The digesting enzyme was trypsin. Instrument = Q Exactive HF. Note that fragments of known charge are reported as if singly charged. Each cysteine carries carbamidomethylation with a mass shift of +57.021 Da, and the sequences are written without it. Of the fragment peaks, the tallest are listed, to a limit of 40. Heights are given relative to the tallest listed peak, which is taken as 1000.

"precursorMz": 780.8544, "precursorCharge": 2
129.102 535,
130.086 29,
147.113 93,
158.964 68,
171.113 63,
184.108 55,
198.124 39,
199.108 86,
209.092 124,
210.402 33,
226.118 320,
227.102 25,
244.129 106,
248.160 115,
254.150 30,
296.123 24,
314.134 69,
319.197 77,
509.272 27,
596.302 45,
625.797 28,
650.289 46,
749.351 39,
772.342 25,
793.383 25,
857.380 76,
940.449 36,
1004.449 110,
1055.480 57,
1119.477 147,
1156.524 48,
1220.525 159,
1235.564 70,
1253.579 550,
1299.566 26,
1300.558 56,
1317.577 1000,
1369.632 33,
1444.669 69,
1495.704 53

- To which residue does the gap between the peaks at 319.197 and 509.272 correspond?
  gap=190.075; residue=tryptophan (W) with oxidation to kynurenine; residue mass=190.074

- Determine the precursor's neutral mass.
  Mass (neutral) 1559.694 Da, computed as (m/z − 1.00728) × 2.

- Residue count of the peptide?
  It contains 13 residues.

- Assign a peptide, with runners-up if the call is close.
  DKPTDFNM(+15.99)SW(+3.99)ATK 90%

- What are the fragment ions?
  147.113 y1 +K; 248.160 y2 +T; 319.197 y3 +A; 509.272 y4 +W(+3.99); 596.302 y5 +S; 857.380 y7 +NM(+15.99); 1004.449 y8 +F; 1119.477 y9 +D; 1220.525 y10 +T; 1317.577 y11 +P; 244.129 b2 +DK; 129.102 y1-H2O; 130.086 y1-NH3; 793.383 y7-CH4SO; 940.449 y8-CH4SO; 1055.480 y9-CH4SO; 1156.524 y10-CH4SO; 1253.579 y11-CH4SO; 1299.566 y11-H2O; 1300.558 y11-NH3; 650.289 y11-H2O²⁺; 226.118 b2-H2O; 227.102 b2-NH3; 772.342 parent-NH3²⁺; 171.113 PT-CO internal; 199.108 PT internal; 296.123 PTD-H2O internal; 314.134 PTD internal